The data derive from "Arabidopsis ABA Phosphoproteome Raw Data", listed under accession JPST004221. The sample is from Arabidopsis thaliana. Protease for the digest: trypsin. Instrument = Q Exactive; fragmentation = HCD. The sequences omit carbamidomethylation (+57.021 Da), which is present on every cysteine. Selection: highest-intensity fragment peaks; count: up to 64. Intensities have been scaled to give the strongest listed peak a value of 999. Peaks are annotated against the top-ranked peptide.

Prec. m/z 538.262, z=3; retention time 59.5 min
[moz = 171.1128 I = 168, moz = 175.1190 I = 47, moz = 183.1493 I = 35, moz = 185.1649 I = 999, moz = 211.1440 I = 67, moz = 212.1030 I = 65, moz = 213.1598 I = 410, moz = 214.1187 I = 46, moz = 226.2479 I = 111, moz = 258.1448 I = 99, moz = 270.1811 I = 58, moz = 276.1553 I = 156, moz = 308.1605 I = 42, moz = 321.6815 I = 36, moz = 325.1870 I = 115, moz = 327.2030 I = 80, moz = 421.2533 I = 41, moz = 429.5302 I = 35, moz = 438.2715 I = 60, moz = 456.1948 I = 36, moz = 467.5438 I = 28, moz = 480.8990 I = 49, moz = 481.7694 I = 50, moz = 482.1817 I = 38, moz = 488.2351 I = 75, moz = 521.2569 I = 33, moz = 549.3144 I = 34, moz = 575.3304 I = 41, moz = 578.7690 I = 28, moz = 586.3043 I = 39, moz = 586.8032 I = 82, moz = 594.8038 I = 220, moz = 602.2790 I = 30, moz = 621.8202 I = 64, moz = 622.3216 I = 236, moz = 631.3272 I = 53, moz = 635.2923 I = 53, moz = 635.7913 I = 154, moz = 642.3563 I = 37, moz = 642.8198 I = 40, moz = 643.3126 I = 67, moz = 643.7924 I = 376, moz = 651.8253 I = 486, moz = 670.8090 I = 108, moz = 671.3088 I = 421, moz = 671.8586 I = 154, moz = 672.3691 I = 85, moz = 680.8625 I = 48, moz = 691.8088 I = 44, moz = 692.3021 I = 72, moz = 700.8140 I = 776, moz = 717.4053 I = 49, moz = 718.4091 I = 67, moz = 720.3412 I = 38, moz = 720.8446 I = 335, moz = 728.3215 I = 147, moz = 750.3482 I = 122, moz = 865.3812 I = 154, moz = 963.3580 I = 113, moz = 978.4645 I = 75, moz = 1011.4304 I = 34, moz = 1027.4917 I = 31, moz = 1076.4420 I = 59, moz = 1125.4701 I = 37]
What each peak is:
276.1553	y2 +EK
488.2351	y4 +PD
602.2790	y5 +N
963.3580	y8 +HGS[Phospho]
482.1817	y8++
1076.4420	y9 +L
643.7924	y11++ +PL
429.5302	y11+++
700.8140	y12++ +N
467.5438	y12+++
750.3482	y13++ +V
213.1598	b2 +LV
327.2030	b3 +N
258.1448	y2-H2O
728.3215	y7-H3PO4
865.3812	y8-H3PO4
978.4645	y9-H3PO4
594.8038	y11-H3PO4++
651.8253	y12-H3PO4++
691.8088	y12-H2O++
692.3021	y12-NH3++
185.1649	a2
183.1493	int. PL-CO
211.1440	int. PL
212.1030	int. NP
214.1187	int. VN
325.1870	int. NPL
421.2533	int. LLHG
438.2715	int. NPLL
Suggested sequence: LVNPLLHGS[Phospho]NPDEK
Conf.: 0.99
Other contenders: -
Matched intensity: 63%
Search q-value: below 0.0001
Precursor neutral mass: 1611.764 Da
Stretches of unproven order: P4-L5, H7-S9, P11-D12, E13-K14